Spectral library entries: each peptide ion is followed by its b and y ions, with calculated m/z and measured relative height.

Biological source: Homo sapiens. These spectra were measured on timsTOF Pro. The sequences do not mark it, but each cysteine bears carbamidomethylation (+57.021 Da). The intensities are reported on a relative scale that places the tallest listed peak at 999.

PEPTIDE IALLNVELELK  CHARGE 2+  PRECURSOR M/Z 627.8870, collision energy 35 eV
260.197[999] y2
298.213[426] b3
389.239[136] y3
411.297[352] b4
502.324[517] y4
525.340[551] b5
631.366[715] y5
730.435[613] y6
753.451[193] b7
844.477[676] y7
957.562[539] y8
995.577[57] b9
1070.646[465] y9
1141.683[500] y10

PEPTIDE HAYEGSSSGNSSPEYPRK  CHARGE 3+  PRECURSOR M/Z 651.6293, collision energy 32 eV
395.216[579] y6(2+)
400.267[811] y3
501.209[927] b4
558.231[478] b5
563.330[796] y4
645.263[680] b6
789.425[680] y6
872.892[883] y16(2+)
876.348[999] b9
876.457[695] y7
908.411[145] y17(2+)
963.489[348] y8
990.391[594] b10

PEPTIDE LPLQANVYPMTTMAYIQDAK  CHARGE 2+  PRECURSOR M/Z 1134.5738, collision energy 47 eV
324.228[848] b3
333.177[712] y3
452.287[862] b4
461.235[766] y4
523.324[999] b5
574.320[657] y5
637.367[616] b6
736.435[588] b7
737.383[465] y6
808.420[424] y7
899.499[630] b8
939.460[164] y8
1127.592[452] b10
1141.556[301] y10
1369.649[150] y12

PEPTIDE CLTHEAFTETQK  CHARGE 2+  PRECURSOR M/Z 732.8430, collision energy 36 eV
274.122[302] b2
275.171[697] y2
375.170[663] b3
376.219[915] y3
505.262[806] y4
512.229[235] b4
606.309[865] y5
641.271[999] b5
712.308[915] b6
753.378[218] y6
824.415[193] y7
859.377[285] b7
953.457[210] y8
960.424[529] b8
1089.467[495] b9
1090.516[101] y9
1190.515[420] b10
1191.564[176] y10
1318.573[361] b11

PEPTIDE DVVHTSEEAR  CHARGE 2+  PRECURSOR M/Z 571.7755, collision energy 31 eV
375.199[341] y3
451.230[835] b4
504.241[354] y4
552.278[519] b5
591.273[493] y5
692.321[999] y6
768.352[139] b7
829.380[898] y7
928.448[619] y8
1027.517[721] y9

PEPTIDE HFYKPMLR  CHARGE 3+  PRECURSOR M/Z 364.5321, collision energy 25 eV
285.135[626] b2
288.203[898] y2
419.243[880] y3
448.198[999] b3
516.296[745] y4
576.293[440] b4
644.391[203] y5
807.455[372] y6

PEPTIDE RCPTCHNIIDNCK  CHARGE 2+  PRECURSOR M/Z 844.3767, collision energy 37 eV
307.143[999] y2
317.139[392] b2
421.186[856] y3
515.240[856] b4
536.213[928] y4
675.270[392] b5
876.424[785] y7
926.372[357] b7
1013.483[856] y8
1152.540[392] b9

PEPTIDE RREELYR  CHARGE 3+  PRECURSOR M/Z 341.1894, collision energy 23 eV
286.151[525] b4(2+)
338.182[999] y2
342.693[484] b5(2+)
424.225[504] b6(2+)
433.230[222] y6(2+)
451.266[757] y3
571.295[333] b4
580.309[313] y4
684.379[464] b5
709.352[373] y5

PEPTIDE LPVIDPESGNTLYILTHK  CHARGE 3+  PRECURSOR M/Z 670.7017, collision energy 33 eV
211.144[462] b2
284.172[999] y2
310.213[372] b3
385.219[172] y3
387.729[303] y6(2+)
423.297[324] b4
444.271[262] y7(2+)
494.795[393] y8(2+)
498.303[565] y4
538.324[496] b5
611.388[599] y5
635.376[165] b6
736.891[165] y13(2+)
764.419[276] b7
774.451[902] y6
794.404[310] y14(2+)
850.946[462] y15(2+)
851.451[338] b8
887.535[69] y7
900.481[469] y16(2+)
908.472[69] b9
949.007[310] y17(2+)
988.583[186] y8
1022.515[310] b10
1102.625[83] y9
1159.647[200] y10
1246.679[158] y11

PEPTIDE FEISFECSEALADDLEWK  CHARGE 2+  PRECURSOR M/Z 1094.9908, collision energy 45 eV
277.118[937] b2
333.192[350] y2
390.202[275] b3
462.235[649] y3
477.234[762] b4
624.303[487] b5
690.346[999] y5
753.345[175] b6
805.373[549] y6
876.410[524] y7
913.376[137] b7
989.494[325] y8
1060.531[125] y9
1129.451[637] b9
1189.573[150] y10
1200.488[250] b10
1276.606[275] y11
1313.572[137] b11